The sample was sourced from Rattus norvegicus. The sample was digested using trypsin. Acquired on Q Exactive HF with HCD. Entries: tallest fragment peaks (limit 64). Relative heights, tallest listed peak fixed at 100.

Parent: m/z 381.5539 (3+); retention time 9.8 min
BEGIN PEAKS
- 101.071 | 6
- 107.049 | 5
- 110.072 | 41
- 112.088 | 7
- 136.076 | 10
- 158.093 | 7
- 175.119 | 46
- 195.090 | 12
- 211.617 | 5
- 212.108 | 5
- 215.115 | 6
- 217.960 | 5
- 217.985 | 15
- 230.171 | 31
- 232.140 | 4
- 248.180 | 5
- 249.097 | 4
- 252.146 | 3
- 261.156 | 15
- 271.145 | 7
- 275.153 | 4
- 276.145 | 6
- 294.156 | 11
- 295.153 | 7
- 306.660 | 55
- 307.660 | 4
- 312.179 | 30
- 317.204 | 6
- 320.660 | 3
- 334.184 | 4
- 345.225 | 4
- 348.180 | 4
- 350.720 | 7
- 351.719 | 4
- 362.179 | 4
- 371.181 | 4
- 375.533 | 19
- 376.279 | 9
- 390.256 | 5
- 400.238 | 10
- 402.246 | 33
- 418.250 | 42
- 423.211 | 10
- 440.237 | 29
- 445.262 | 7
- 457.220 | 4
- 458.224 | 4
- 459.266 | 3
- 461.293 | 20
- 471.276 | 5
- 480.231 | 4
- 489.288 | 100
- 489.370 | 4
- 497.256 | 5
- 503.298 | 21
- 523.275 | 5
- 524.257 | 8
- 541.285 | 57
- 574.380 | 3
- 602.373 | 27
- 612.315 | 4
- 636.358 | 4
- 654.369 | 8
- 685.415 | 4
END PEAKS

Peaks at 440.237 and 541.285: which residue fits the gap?
The match is threonine (T): gap 101.048, residue mass 101.048.

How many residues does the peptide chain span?
8 residues.

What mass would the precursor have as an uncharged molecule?
1141.640 Da, calculated as (m/z − 1.00728) × 3.

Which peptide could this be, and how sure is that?
(tmt)-STALTQHR (secure)

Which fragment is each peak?
489.288 (b3); 541.285 (y4); 175.119 (y1); 418.250 (b2); 110.072 (Imm-H); 230.171 (cleaved tag); 312.179 (y2); 440.237 (y3); 602.373 (b4); 461.293 (a3); 423.211 (y3-NH3); 400.238 (b2-H2O); 654.369 (y5); 524.257 (y4-NH3); 158.093 (y1-NH3); 112.088 (Imm-R-NH3); 295.153 (y2-NH3); 271.145 (y4++); 317.204 (b1); 101.071 (Imm-Q); 390.256 (a2); 471.276 (b3-H2O); 212.108 (y3-NH3++); 523.275 (y4-H2O); 636.358 (y5-H2O); 685.415 (b5-H2O); 574.380 (a4)

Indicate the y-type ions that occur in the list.
y1, y2, y3, y4 and y5.